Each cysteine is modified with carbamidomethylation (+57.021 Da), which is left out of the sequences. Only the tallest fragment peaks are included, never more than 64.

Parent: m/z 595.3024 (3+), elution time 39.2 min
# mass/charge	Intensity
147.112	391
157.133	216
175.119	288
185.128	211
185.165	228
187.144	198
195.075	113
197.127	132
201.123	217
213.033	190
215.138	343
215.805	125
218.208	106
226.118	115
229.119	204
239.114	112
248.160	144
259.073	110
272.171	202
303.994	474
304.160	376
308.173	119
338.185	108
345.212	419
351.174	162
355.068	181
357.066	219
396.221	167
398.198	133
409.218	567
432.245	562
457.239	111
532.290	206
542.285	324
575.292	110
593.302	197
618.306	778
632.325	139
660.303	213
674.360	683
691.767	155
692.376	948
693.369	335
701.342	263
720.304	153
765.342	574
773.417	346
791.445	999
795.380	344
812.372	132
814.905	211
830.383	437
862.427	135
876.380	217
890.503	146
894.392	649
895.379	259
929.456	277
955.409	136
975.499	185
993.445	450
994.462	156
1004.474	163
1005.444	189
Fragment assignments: y1 = 147.112, internal-VE-CO = 201.123, internal-VE = 229.119, internal-HT = 239.114, y2 = 248.160, b3 = 308.173, y3 = 345.212, b8(2+) = 396.221, b4 = 409.218, y4 = 432.245, b6-H2O = 575.292, b6 = 593.302, y6 = 618.306, b7-H2O = 674.360, b7 = 692.376, y7-CH4SO = 701.342, y7 = 765.342, b8-H2O = 773.417, b8 = 791.445, y8-CH4SO = 830.383, y8-H2O = 876.380, b9 = 890.503, y8 = 894.392, y9-CH4SO = 929.456, y9 = 993.445
ID: AVHTPSVVVEM[+15.9949]GESPTK
Probability correct: 99%
Modified residues: oxidation on M11
Formula: C76H126N20O27S
Theoretical neutral mass: 1782.8822 Da
Share of listed intensity explained: 56%
Bonds covered: 12 of 16
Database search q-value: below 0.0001
Protein: von Willebrand factor A domain-containing protein 5A (VWA5A, F1N0E6)
Taxon: Bos taurus
Neutral mass: 1782.885 Da

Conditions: The sample originates from Bos taurus. Experimental condition: material: hypothalamic arcuate nucleus. Proteolytic enzyme: trypsin. Mass spectrometer Q Exactive HF, fragmentation HCD.